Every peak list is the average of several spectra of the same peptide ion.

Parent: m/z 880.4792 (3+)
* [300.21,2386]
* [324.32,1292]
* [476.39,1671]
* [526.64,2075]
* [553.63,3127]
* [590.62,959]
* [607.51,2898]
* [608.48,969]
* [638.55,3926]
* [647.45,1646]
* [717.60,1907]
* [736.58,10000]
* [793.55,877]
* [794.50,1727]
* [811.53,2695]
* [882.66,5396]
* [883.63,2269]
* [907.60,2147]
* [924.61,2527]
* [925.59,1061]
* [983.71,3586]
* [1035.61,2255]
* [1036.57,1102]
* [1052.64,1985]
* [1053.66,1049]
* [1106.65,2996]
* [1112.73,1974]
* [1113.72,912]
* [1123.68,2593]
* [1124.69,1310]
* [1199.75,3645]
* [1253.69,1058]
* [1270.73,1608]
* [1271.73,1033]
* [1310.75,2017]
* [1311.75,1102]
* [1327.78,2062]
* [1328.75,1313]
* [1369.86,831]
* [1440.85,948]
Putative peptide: QIDAVHFIQAFGLSETFPPAPLLK (prob. 99%)
PTMs: none
Formula: C126H191N29O33
Share of listed intensity explained: 71%
Backbone bonds with an ion: 11 of 23
Order not fixed by the main ion series: Q1-F7, F17-P18, P19-K24
Ions assigned: y6 638.55, b6-NH3 647.45, y7-H2O 717.60, b7-H2O 793.55, y15²⁺ or b7-NH3 794.50, b7 811.53, y8 882.66, y8 iso1 883.63, b8-NH3 907.60, b8 924.61, b8 iso1 925.59, y9 983.71, b9-NH3 1035.61, b9-NH3 iso1 1036.57, b9 1052.64, b9 iso1 1053.66, b10-NH3 or y20²⁺ 1106.65, y10 1112.73, y10 iso1 1113.72, b10 1123.68, b10 iso1 1124.69, y11 1199.75, b11-NH3 1253.69, b11 1270.73, b11 iso1 1271.73, b12-NH3 1310.75, b12-NH3 iso1 1311.75, b12 1327.78, b12 iso1 1328.75, y13 1369.86, b13 1440.85

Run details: Sample source (organism): Zea mays. Peptide fragmentation: HCD. Low-resolution MS/MS; allow 0.5 m/z on fragment masses.